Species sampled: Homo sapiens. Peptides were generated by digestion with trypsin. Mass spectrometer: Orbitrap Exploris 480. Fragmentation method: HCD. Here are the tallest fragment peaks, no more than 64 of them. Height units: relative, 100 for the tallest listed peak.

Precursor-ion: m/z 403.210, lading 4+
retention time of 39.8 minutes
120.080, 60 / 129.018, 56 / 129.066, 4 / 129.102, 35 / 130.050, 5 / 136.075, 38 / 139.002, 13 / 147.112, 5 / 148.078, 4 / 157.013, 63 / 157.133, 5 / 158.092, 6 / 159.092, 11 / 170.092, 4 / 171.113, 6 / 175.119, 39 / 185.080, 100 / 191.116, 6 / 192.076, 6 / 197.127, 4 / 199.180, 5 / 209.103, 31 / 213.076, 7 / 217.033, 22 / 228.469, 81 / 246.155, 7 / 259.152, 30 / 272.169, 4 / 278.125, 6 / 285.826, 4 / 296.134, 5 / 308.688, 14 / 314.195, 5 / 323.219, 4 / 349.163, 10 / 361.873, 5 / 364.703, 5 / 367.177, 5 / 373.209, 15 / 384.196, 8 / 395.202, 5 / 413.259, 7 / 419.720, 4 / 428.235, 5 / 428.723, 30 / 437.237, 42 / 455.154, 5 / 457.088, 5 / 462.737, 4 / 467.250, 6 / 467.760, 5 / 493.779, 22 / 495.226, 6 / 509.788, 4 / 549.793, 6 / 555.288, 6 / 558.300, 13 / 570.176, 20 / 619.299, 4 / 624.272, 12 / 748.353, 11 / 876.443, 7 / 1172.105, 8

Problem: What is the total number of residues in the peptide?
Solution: Peptide length = 13 residues.

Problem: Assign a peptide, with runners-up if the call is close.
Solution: AHSAQELQEWVRR (99%)

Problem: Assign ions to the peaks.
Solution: y6++ at 437.237, y1 at 175.119, b2 at 209.103, y6-NH3++ at 428.723, y7++ at 493.779, y5++ at 373.209, y4++ at 308.688, y8++ at 558.300, b6 at 624.272, W immonium at 159.092, b4-H2O at 349.163, y3-NH3 at 413.259, y8-NH3++ at 549.793, y1-NH3 at 158.092, b3-H2O at 278.125, b5 at 495.226, y2-NH3 at 314.195, b4 at 367.177, b3 at 296.134, y6-H2O++ at 428.235